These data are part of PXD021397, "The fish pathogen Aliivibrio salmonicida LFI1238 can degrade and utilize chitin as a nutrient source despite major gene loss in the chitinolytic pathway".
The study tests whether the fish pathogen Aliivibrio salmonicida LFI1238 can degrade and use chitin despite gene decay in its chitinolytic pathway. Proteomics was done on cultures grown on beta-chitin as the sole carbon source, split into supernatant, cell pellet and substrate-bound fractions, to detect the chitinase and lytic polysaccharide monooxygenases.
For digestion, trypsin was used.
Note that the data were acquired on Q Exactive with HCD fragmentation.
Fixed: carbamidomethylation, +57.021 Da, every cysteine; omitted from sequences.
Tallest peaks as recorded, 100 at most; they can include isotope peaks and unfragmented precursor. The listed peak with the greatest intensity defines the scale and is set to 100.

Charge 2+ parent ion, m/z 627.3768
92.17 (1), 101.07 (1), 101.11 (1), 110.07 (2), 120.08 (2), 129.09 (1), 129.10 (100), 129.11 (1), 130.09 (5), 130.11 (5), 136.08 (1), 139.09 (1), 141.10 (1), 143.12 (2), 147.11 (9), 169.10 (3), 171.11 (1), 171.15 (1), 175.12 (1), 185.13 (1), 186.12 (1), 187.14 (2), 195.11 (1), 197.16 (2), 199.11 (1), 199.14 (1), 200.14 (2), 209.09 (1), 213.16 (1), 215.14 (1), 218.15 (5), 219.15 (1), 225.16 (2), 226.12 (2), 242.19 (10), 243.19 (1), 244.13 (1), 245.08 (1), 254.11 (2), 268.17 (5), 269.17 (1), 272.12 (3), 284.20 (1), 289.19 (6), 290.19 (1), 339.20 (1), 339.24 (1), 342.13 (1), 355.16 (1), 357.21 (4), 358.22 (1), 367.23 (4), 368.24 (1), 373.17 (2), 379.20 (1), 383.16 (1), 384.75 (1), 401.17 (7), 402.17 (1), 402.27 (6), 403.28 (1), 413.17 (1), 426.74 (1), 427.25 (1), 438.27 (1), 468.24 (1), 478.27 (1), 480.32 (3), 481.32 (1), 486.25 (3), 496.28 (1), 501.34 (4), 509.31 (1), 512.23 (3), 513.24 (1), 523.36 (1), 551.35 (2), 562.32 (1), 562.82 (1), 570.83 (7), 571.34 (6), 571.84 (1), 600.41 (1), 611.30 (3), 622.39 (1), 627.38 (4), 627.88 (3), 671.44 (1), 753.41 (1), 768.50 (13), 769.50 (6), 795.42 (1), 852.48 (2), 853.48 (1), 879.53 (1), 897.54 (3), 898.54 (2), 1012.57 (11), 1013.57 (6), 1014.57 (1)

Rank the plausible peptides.
LKDEPAVVIAAK, probability 0.99

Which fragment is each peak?
imm. K 101.11 | y1-H2O 129.10 | y1-NH3 130.09 | y1-H2O isotope 130.11 | y1 147.11 | y2-H2O 200.14 | y2 218.15 | y2 isotope 219.15 | b2-NH3 225.16 | b2 242.19 | b2 isotope 243.19 | PAV internal 268.17 | PAV internal isotope 269.17 | VIA internal 284.20 | y3 289.19 | y3 isotope 290.19 | b3-H2O 339.20 | DEP internal 342.13 | KDE-H2O internal 355.16 | b3 357.21 | b3 isotope 358.22 | PAVV internal 367.23 | PAVV internal isotope 368.24 | KDE internal 373.17 | y8 2+ 384.75 | y4 402.27 | y4 isotope 403.28 | DEPA internal 413.17 | b8 2+ 426.74 | b8 2+ isotope 427.25 | b4-H2O 468.24 | PAVVI internal 480.32 | PAVVI internal isotope 481.32 | b4 486.25 | y5 501.34 | PAVVIA internal 551.35 | y11-NH3 2+ 562.32 | y11-NH3 2+ isotope 562.82 | y11 2+ 570.83 | y11 2+ isotope 571.34 | y11 2+ 2nd isotope 571.84 | y6 600.41 | precursor 2+ 627.38 | precursor 2+ isotope 627.88 | y7 671.44 | b7 753.41 | y8 768.50 | y8 isotope 769.50 | b8 852.48 | b8 isotope 853.48 | y9-H2O 879.53 | y9 897.54 | y9 isotope 898.54 | y10 1012.57 | y10 isotope 1013.57 | y10 2nd isotope 1014.57

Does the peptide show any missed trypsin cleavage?
Missed cleavage count: 1; located after K2.

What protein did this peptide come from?
Urocanate hydratase (hutU, B6ERX7), residues 294 to 305.